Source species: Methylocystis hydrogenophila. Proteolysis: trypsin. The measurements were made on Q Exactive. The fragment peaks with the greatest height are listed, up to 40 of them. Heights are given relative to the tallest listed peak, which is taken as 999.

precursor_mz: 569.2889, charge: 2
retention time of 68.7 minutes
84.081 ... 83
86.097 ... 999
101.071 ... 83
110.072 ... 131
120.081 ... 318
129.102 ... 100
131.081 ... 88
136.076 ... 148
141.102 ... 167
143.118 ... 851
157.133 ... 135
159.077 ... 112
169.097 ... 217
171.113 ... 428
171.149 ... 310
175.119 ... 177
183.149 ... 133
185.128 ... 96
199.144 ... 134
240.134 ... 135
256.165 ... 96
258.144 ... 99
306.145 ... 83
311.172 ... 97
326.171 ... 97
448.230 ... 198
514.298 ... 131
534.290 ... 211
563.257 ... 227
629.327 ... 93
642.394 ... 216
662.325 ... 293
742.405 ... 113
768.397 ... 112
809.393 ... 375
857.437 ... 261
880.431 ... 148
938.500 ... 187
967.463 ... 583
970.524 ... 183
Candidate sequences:
#1 AVSAFVDWSR: 99%
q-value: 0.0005 | Measured neutral mass: 1136.563 Da | Order not shown by the fragments: A1-V2, W8-S9
Labelled peaks:
- 143.118: a(2)
- 967.463: y(8)
- 171.113: b(2)
- 809.393: y(6)
- 120.081: immonium F
- 662.325: y(5)
- 563.257: y(4)
- 448.230: y(3)
- 175.119: y(1)
- 880.431: y(7)
- 240.134: b(3)-H2O
- 159.077: internal-SA
- 258.144: b(3)
- 311.172: b(4)-H2O
- 131.081: internal-SA-CO
- 306.145: internal-SAF
Another precursor seems to contribute: APLDLDLPER/2 at m/z 569.81, with b(2) 169.097, y(4) 514.298, y(5) 629.327, y(6) 742.405, y(7) 857.437, y(8) 970.524